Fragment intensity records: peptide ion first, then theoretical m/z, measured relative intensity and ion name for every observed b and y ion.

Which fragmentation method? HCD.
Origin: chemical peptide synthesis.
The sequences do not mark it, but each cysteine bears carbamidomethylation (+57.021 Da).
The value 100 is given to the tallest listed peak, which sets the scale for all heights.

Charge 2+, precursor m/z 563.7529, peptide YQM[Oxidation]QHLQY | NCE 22
182.081 <13> = y1, 292.129 <39> = b2, 310.140 <11> = y2, 352.645 <1> = b5++, 409.187 <6> = b6++, 418.192 <4> = y6++, 423.224 <4> = y3, 439.165 <5> = b3, 473.216 <100> = b7++, 482.221 <15> = y7++,
560.283 <7> = y4, 567.223 <2> = b4, 688.341 <5> = y5, 704.282 <7> = b5, 817.366 <17> = b6, 835.377 <36> = y6, 945.425 <9> = b7, 963.435 <4> = y7

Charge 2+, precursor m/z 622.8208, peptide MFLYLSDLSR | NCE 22
175.119 <4> = y1, 262.151 <6> = y2, 279.116 <94> = b2, 375.235 <5> = y3, 392.200 <63> = b3, 427.224 <1> = y7++, 483.766 <19> = y8++, 490.262 <12> = y4, 555.264 <21> = b4, 557.301 <8> = y9++,
577.294 <65> = y5, 668.348 <15> = b5, 690.378 <76> = y6, 755.380 <2> = b6, 853.441 <100> = y7, 870.407 <1> = b7, 966.525 <86> = y8, 983.491 <2> = b8, 1113.594 <11> = y9

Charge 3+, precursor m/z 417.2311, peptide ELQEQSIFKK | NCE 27
147.113 <93> = y1, 243.134 <7> = b2, 275.208 <36> = y2, 311.700 <29> = y5++, 375.729 <29> = y6++, 422.276 <100> = y3, 440.250 <57> = y7++, 504.280 <64> = y8++, 535.360 <29> = y4, 560.822 <14> = y9++,
622.392 <79> = y5, 715.326 <7> = b6, 750.451 <21> = y6, 879.493 <14> = y7

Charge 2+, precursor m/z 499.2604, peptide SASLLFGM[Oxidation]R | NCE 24
159.076 <30> = b2, 175.119 <2> = y1, 246.108 <25> = b3, 320.168 <8> = y5++, 322.154 <2> = y2, 359.193 <18> = b4, 376.710 <3> = y6++, 379.176 <37> = y3, 420.226 <11> = y7++, 455.744 <1> = y8++,
472.277 <11> = b5, 526.244 <100> = y4, 619.345 <2> = b6, 639.328 <79> = y5, 752.412 <17> = y6, 839.444 <38> = y7

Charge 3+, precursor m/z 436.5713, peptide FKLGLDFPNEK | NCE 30
147.113 <5> = y1, 244.129 <23> = y4++, 276.155 <7> = y2, 317.663 <4> = y5++, 337.697 <5> = b6++, 389.255 <5> = b3, 390.198 <18> = y3, 446.276 <4> = b4, 487.251 <100> = y4, 559.360 <4> = b5,
580.819 <5> = y10++, 634.320 <16> = y5, 674.387 <29> = b6, 749.346 <9> = y6, 821.456 <2> = b7, 919.452 <4> = y8, 1032.536 <1> = y9